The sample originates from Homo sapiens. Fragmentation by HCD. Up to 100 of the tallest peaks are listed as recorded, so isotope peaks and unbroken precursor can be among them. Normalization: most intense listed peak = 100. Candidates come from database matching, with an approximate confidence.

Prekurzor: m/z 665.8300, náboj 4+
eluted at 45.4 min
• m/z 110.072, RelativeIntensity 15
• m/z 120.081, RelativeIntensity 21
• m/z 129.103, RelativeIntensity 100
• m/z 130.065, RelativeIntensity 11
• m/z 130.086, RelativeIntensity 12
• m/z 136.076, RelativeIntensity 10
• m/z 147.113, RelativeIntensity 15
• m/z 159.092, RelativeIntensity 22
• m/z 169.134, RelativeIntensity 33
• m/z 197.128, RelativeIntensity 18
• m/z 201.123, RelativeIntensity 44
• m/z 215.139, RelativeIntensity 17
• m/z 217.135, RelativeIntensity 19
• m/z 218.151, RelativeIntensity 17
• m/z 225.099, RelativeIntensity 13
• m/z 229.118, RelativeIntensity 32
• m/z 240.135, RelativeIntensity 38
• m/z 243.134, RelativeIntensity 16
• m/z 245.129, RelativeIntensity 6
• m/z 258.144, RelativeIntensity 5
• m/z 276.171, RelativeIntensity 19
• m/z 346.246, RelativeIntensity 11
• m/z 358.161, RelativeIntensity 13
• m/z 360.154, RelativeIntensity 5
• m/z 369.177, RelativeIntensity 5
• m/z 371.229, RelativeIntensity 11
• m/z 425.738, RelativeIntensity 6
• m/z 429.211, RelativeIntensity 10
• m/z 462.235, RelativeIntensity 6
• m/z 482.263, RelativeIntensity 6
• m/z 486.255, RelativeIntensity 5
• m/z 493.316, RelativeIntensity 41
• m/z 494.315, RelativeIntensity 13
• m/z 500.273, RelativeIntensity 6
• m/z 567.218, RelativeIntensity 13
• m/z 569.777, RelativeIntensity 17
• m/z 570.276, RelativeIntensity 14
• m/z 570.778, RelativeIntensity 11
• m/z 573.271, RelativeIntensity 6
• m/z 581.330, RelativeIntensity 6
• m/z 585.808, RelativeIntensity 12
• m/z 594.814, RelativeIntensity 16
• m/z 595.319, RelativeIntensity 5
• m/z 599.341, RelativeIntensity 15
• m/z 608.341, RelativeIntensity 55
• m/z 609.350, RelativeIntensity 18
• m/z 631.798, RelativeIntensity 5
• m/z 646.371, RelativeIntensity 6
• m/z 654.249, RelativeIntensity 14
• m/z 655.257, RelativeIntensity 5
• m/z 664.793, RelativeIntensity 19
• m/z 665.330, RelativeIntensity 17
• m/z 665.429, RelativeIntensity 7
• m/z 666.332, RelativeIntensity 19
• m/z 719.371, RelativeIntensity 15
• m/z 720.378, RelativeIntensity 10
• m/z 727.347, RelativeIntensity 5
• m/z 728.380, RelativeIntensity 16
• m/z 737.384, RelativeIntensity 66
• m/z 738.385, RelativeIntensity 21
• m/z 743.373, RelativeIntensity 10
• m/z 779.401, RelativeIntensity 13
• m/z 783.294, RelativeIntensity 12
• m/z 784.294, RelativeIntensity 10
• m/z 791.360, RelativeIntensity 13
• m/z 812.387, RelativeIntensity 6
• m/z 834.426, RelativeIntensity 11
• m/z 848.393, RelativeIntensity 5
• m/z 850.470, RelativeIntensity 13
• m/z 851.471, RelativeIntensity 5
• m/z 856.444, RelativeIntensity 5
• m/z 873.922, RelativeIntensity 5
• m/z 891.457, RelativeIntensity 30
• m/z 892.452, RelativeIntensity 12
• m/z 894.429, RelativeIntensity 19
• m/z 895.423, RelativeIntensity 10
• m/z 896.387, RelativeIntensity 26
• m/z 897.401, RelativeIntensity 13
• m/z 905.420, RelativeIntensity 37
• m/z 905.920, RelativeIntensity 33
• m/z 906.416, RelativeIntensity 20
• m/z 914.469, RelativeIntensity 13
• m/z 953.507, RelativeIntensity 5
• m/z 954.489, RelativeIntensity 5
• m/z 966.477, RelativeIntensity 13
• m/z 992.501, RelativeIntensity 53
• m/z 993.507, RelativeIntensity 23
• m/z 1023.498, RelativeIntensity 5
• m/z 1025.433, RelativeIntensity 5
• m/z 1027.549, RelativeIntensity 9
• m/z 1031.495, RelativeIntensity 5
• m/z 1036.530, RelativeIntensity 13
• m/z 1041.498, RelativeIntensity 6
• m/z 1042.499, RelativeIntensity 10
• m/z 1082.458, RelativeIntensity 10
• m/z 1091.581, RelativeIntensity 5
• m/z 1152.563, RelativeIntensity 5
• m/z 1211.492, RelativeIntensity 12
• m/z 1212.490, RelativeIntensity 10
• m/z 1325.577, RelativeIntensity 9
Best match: VEEKIEWLESHQDADIEDFKAK selected as M+1
Confidence: probable, 90%
Could also be: none close
Elemental formula: C118H179N29O41
Cleavages seen: 15 of 21
Measured neutral mass: 2659.291 Da (M+1 peak)
Stretches of unproven order: V1-E2, E9-D13, A14-D15
Ions assigned: {"147.113": "y1", "218.151": "y2", "346.246": "y3", "493.316": "y4", "608.341": "y5", "737.384": "y6", "850.470": "y7", "425.738": "y7(2+)", "1036.530": "y9", "229.118": "b2", "358.161": "b3", "486.255": "b4", "599.341": "b5", "728.380": "b6", "914.469": "b7", "1027.549": "b8", "812.387": "b13(2+)", "905.420": "b15(2+)", "129.103": "y1-H2O", "130.086": "y1-NH3", "719.371": "y6-H2O", "631.798": "y11-NH3(2+)", "581.330": "b5-H2O", "201.123": "a2", "215.139": "internal-IE-CO", "225.099": "internal-SH", "240.135": "internal-EK-H2O", "243.134": "internal-IE", "258.144": "internal-EK", "276.171": "internal-FK", "371.229": "internal-EKI", "429.211": "internal-IEW", "462.235": "internal-DFKA", "500.273": "internal-EEKI", "110.072": "immonium H", "120.081": "immonium F", "159.092": "immonium W", "494.315": "y4 M+1", "609.350": "y5 M+1", "720.378": "y6-H2O M+1", "738.385": "y6 M+1", "851.471": "y7 M+1", "905.920": "b15(2+) M+1", "906.416": "b15(2+) M+2"}